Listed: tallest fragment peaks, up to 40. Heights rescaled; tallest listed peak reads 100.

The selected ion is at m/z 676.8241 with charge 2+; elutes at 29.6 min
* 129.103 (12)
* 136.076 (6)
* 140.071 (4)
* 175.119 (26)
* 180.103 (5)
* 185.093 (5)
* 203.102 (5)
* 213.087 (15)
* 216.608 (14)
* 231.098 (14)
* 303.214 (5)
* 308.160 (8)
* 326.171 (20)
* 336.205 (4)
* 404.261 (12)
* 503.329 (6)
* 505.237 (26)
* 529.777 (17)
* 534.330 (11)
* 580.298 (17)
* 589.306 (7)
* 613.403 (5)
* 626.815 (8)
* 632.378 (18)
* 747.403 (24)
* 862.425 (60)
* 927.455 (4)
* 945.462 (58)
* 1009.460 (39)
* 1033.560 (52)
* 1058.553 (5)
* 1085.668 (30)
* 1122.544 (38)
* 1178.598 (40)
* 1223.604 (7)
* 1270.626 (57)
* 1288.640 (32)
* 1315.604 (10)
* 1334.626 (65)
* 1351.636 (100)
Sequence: ETIM[Oxidation]DDEVTKR
Confidence: 99%
Theoretical neutral mass: 1351.6289 Da | Mass error: +3.5 ppm | Explained intensity: 42% | Neutral mass: 1351.634 Da | Stretches of unproven order: none
Assigned peaks: 862.425: y7, 945.462: y8-CH4SO, 1009.460: y8, 1122.544: y9, 175.119: y1, 505.237: y8²⁺, 747.403: y6, 326.171: b3-H2O, 632.378: y5, 213.087: b2-H2O, 231.098: b2, 404.261: y3, 1223.604: y10, 503.329: y4, 203.102: a2, 1058.553: y9-CH4SO, 303.214: y2

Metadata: Sample origin: Homo sapiens. Sample details: extract: MHC class I immunoprecipitated peptides. The peptides were measured without protease digestion. Spectrometer: orbitrap.